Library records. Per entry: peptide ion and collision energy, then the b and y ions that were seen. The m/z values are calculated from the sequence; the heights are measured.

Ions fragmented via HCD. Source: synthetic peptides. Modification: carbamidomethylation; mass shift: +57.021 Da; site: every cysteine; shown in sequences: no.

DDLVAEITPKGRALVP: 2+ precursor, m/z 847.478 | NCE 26
(344.15;3000) b3
(443.21;2000) b4
(514.25;1000) b5
(626.37;1000) y12^2+
(643.29;2000) b6
(675.91;500) y13^2+
(732.45;1000) y14^2+
(740.41;1500) b14^2+
(756.38;1000) b7
(789.96;10000) y15^2+
(837.53;3000) y8
(857.43;1000) b8
(938.58;2000) y9
(1051.66;1000) y10
(1180.70;500) y11
(1251.74;1000) y12

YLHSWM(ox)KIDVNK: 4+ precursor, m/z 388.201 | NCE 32
(147.11;5557) y1
(207.61;370) b3^2+
(261.16;7036) y2
(294.67;247) y5^2+
(358.72;617) y6^2+
(360.22;4568) y3
(397.53;247) b9^3+
(414.21;2222) b3
(425.22;4197) y10^3+
(432.24;1852) y7^2+
(462.91;1482) y11^3+
(475.25;10000) y4
(501.25;370) b4
(525.28;1111) y8^2+
(568.79;3086) y9^2+
(588.34;6665) y5
(637.32;1482) y10^2+
(687.32;247) b5
(716.43;2098) y6
(863.47;988) y7

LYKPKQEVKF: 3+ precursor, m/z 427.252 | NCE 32
(166.09;3899) y1
(277.15;1500) b2
(294.18;4500) y2
(379.73;200) b6^2+
(389.73;400) y6^2+
(393.25;1400) y3
(438.25;5601) y7^2+
(444.25;200) b7^2+
(493.79;1700) b8^2+
(502.30;5698) b4
(522.29;800) y4
(583.83;3899) y9^2+
(650.35;1300) y5
(778.45;1000) y6
(875.50;10000) y7
(887.50;200) b7
(986.57;200) b8
(1003.59;100) y8

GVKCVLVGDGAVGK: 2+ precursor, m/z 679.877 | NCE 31
(147.11;1400) y1
(157.10;600) b2
(204.13;5000) y2
(285.19;1000) b3
(303.20;2400) y3
(374.24;600) y4
(431.26;4099) y5
(445.22;4600) b4
(493.26;200) b10^2+
(528.78;100) b11^2+
(544.29;3101) b5
(546.29;1200) y6
(601.83;10000) y12^2+
(603.31;9502) y7
(651.37;400) y13^2+
(657.38;2400) b6
(702.38;6299) y8
(756.44;2500) b7
(813.47;300) b8
(815.46;8901) y9
(914.53;5298) y10
(928.49;700) b9
(1056.55;1400) b11
(1074.56;8501) y11
(1155.62;1100) b12
(1202.66;900) y12
(1212.64;200) b13

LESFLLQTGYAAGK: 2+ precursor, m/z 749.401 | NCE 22
(147.11;400) y1
(204.13;3501) y2
(243.13;5698) b2
(275.17;2300) y3
(330.17;2500) b3
(346.21;2000) y4
(477.23;2400) b4
(509.27;900) y5
(511.29;500) y10^2+
(566.29;3701) y6
(584.82;500) y11^2+
(590.32;3999) b5
(628.34;2700) y12^2+
(667.34;5801) y7
(692.86;500) y13^2+
(703.40;2600) b6
(795.40;8398) y8
(831.46;1100) b7
(908.48;10000) y9
(932.51;700) b8
(989.53;200) b9
(1021.57;3999) y10
(1152.59;500) b10
(1168.64;1600) y11
(1223.63;500) b11
(1255.67;4700) y12
(1294.67;800) b12
(1351.69;100) b13
(1384.71;300) y13

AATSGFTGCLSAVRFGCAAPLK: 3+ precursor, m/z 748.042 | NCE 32
(143.08;3201) b2
(147.11;2900) y1
(244.13;1801) b3
(260.20;1000) y2
(357.25;10000) y3
(388.18;300) b5
(428.29;1400) y4
(499.32;400) y5
(510.28;200) y9^2+
(535.25;300) b6
(559.81;300) y10^2+
(595.33;500) y11^2+
(638.85;1300) y12^2+
(659.35;300) y6
(695.39;1200) y13^2+
(716.38;500) y7
(775.40;1700) y14^2+
(803.91;7202) y15^2+
(854.44;9102) y16^2+
(863.44;700) y8
(927.97;3401) y17^2+
(956.48;6602) y18^2+
(1000.00;4600) y19^2+
(1019.55;800) y9
(1050.52;1700) y20^2+
(1118.61;700) y10
(1189.65;500) y11
(1223.57;200) b13
(1276.68;1300) y12
(1389.77;500) y13
(1549.80;300) y14
(1606.82;400) y15
(1707.87;200) y16
(1743.79;300) b17

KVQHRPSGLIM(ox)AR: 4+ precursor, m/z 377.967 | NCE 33
(165.10;1375) b4^3+
(175.12;4624) y1
(197.10;250) y3^2+
(228.17;375) b2
(246.16;5249) y2
(253.64;875) y4^2+
(325.20;500) b5^2+
(393.19;10000) y3
(417.24;375) b7^2+
(445.75;7627) b8^2+
(460.92;125) y12^3+
(493.29;625) b4
(502.29;9375) b9^2+
(506.28;1750) y4
(558.84;1125) b10^2+
(577.32;125) y10^2+
(632.35;250) b11^2+
(649.39;375) b5
(763.41;250) y7
(890.50;500) b8
(1003.58;250) b9

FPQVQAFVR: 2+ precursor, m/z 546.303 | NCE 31
(175.12;1100) y1
(245.13;1100) b2
(274.19;500) y2
(373.19;800) b3
(421.26;800) y3
(424.24;300) y7^2+
(472.26;500) b4
(472.77;10000) y8^2+
(492.29;2300) y4
(620.35;4800) y5
(719.42;6201) y6
(847.48;5498) y7
(944.53;1100) y8

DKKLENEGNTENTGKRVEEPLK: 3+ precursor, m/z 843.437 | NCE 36
(147.11;7700) y1
(244.13;3999) b2
(260.20;2400) y2
(357.25;10000) y3
(372.22;2900) b3
(485.31;3701) b4
(486.29;2100) y4
(528.31;400) y9^2+
(565.28;200) b10^2+
(578.84;500) y10^2+
(614.35;1700) b5
(615.33;900) y5
(635.86;1000) y11^2+
(700.38;500) y12^2+
(714.40;500) y6
(728.39;500) b6
(750.90;800) y13^2+
(807.93;500) y14^2+
(836.44;3701) y15^2+
(857.44;700) b7
(870.50;800) y7
(900.96;2200) y16^2+
(914.46;900) b8
(957.98;2900) y17^2+
(1022.01;400) b18^2+
(1022.50;4700) y18^2+
(1028.50;300) b9
(1055.62;900) y9
(1079.04;4299) y19^2+
(1086.53;1000) b19^2+
(1143.09;1300) y20^2+
(1156.67;700) y10
(1191.60;400) b21^2+
(1270.71;800) y11
(1399.75;300) y12
(1500.80;200) y13

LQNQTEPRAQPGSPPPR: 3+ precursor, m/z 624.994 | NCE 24
(242.15;3208) b2
(354.20;944) y7^2+
(356.19;566) b3
(466.28;378) y4
(484.25;566) b4
(580.32;3774) y11^2+
(583.80;1132) b10^2+
(585.30;189) b5
(644.84;1132) y12^2+
(695.37;3020) y13^2+
(707.38;1132) y7
(714.34;378) b6
(759.39;1510) y14^2+
(816.42;10000) y15^2+
(880.45;189) y16^2+
(1166.59;189) b10

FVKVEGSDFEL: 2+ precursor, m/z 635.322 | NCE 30
(132.10;4500) y1
(247.14;1400) b2
(261.14;1600) y2
(375.24;1000) b3
(408.21;300) y3
(431.72;2100) b8^2+
(474.31;2400) b4
(505.25;600) b9^2+
(569.77;400) b10^2+
(603.35;2200) b5
(660.37;700) b6
(667.29;200) y6
(747.40;900) b7
(796.34;200) y7
(862.43;10000) b8
(1009.50;4399) b9
(1023.50;2000) y9
(1138.54;2400) b10